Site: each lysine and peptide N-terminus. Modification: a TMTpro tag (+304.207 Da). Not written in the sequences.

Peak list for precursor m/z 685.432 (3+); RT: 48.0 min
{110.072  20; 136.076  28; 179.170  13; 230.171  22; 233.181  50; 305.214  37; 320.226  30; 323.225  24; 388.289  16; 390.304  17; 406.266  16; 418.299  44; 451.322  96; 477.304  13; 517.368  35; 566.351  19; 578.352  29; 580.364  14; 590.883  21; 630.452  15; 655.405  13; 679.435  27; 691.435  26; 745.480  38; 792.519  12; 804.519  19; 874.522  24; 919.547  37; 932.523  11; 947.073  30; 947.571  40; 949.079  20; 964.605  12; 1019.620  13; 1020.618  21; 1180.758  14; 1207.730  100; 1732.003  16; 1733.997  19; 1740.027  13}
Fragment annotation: y_1 (451.322) | y_2 (580.364) | y_5 (1180.758) | y_5++ (590.883) | y_6++ (655.405) | b_1 (418.299) | b_2 (517.368) | b_3 (630.452) | b_4 (745.480) | b_5 (874.522) | a_1 (390.304) | tag ion (305.214)
Candidate sequences:
1. LVIDEPAKEK 99%
Modified residues: only the fixed ones | Calculated mass: 2053.2605 Da | Explained intensity: 35% | Source protein: Hepatoma-derived growth factor (Hdgf, P51859)

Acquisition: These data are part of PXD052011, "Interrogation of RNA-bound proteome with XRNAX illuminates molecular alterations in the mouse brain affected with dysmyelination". Species sampled: Mus musculus. Sample conditions: material: whole brain. The sample was digested using trypsin. Spectra were recorded on Q Exactive HF-X using HCD fragmentation.